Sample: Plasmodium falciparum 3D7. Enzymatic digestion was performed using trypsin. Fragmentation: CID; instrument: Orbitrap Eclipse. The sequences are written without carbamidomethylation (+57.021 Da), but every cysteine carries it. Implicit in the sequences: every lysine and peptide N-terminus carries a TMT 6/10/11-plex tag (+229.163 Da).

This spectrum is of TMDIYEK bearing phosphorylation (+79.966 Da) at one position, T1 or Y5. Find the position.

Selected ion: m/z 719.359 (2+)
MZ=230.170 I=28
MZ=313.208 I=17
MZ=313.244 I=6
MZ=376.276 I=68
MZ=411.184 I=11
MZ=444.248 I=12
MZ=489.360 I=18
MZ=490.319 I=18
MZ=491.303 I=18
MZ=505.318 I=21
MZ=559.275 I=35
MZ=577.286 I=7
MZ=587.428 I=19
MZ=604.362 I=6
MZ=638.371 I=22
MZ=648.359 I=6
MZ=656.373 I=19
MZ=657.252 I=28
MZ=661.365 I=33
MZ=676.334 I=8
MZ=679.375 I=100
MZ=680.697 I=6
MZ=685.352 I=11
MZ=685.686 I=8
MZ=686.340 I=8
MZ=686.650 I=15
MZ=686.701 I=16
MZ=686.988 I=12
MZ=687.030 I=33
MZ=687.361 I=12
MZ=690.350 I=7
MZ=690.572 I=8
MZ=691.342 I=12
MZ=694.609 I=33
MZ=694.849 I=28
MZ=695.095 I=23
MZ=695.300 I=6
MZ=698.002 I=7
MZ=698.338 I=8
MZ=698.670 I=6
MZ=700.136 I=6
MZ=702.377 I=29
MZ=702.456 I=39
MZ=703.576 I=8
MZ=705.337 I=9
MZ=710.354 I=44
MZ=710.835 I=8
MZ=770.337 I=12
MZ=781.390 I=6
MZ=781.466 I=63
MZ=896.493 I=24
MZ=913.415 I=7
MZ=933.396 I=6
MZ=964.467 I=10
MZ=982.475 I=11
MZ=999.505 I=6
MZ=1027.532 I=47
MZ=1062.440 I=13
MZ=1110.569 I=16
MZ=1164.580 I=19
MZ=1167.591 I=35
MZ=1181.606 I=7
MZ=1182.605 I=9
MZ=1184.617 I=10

Judged by b3 at 657.252, y4 at 781.466 and y6 at 1027.532, the fit is to T1 and not to Y5. The site is T1, that is, T(ph)MDIYEK.

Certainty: high, 99%
Ions assigned: 376.276 y1, 505.318 y2, 781.466 y4, 896.493 y5, 1027.532 y6, 411.184 b1, 657.252 b3, 770.337 b4, 933.396 b5, 1062.440 b6, 444.248 b2-H3PO4, 559.275 b3-H3PO4, 964.467 b6-H3PO4, 710.354 parent-H2O^2, 230.170 cleaved tag